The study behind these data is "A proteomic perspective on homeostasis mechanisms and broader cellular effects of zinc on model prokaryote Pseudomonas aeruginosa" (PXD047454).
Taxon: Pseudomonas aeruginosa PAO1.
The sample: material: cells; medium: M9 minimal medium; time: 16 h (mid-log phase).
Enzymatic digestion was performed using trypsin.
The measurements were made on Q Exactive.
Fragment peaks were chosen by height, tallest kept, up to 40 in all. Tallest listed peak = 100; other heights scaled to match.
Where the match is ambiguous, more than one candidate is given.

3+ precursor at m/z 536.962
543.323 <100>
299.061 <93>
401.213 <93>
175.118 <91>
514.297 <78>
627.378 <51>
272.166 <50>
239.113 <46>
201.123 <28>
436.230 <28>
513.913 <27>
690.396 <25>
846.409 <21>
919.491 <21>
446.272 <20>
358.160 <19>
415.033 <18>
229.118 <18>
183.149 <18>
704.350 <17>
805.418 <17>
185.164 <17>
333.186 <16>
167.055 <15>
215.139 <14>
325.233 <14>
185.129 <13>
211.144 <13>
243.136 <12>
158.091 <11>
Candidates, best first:
1. HTPILLEDFPIASR - low
2. HTPILIEDFPIASR - low
I/L variants: identical fragment masses.
What each peak is for the leading candidate: 175.118 = y1, 333.186 = y3, 446.272 = y4, 543.323 = y5, 272.166 = y5²⁺, 690.396 = y6, 805.418 = y7, 239.113 = b2, 919.491 = b8, 158.091 = y1-NH3, 358.160 = int. LED